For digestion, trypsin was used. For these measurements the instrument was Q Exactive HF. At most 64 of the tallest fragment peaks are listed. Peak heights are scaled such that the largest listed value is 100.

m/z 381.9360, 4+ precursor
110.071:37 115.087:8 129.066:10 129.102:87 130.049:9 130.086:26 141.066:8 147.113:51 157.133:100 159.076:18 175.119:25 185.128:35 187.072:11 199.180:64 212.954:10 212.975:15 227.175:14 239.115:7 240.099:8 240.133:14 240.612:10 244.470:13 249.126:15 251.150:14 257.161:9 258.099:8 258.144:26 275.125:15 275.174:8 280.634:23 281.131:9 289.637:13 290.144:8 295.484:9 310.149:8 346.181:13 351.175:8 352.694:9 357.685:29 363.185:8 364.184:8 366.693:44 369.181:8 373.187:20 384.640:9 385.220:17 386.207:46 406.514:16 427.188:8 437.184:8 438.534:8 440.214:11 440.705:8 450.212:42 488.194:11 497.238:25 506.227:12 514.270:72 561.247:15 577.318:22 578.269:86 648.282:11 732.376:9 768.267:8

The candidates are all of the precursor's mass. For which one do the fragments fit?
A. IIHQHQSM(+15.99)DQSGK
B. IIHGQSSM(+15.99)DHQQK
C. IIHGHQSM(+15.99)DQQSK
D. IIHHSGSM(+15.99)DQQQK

Best fit: D
Ion types: b and y; matched: 2 for A, 3 for B, 2 for C and 7 for D.

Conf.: firm
Peak annotations: 147.113 [y(1) +K], 275.174 [y(2) +Q], 227.175 [b(2) +II], 251.150 [b(4)(2+) +HH], 732.376 [b(7) +SGS], 366.693 [b(7)(2+)], 440.214 [b(8)(2+) +M(+15.99)], 129.102 [y(1)-H2O], 130.086 [y(1)-NH3], 257.161 [y(2)-H2O], 258.144 [y(2)-NH3], 385.220 [y(3)-H2O], 386.207 [y(3)-NH3], 357.685 [b(7)-H2O(2+)], 199.180 [a(2)], 110.071 [imm H]